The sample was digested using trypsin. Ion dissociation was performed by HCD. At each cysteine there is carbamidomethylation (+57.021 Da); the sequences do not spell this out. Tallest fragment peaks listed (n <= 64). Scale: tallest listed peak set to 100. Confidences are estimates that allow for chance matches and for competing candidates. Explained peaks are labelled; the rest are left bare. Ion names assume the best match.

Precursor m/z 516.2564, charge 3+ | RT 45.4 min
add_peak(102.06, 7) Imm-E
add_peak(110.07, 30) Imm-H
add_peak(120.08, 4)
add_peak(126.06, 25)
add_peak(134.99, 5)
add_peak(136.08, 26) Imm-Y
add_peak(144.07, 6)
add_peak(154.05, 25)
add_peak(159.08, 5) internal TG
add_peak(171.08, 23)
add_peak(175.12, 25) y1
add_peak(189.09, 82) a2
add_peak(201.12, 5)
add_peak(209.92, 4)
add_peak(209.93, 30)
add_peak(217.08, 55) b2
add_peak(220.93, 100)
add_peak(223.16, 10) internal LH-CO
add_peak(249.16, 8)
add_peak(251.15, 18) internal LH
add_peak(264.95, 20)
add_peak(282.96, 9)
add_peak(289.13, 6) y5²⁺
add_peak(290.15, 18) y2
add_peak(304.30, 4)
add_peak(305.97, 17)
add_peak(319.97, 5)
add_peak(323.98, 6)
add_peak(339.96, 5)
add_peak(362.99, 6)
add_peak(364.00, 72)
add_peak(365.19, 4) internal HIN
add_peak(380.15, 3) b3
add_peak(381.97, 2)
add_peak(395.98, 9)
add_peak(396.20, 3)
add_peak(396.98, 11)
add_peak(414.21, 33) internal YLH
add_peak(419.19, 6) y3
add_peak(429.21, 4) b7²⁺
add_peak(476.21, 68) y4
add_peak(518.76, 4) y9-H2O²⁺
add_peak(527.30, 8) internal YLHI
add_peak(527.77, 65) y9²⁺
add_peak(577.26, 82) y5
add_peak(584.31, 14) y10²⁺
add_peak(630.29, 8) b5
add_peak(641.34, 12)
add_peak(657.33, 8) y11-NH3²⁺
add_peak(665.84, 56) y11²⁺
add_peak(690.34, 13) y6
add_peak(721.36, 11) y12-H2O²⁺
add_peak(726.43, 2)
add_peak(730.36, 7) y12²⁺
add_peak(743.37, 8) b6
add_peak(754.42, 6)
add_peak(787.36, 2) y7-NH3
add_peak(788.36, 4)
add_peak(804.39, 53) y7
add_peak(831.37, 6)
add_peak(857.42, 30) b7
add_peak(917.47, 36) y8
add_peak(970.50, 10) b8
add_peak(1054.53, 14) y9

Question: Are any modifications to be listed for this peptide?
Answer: Negative.

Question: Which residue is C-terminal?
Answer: It is arginine (R).

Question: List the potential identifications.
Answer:
1) SEYLHINITGEDR: 99%

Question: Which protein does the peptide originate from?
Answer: Zinc finger protein 518B (ZNF518B, Q9C0D4), residues 595 to 607.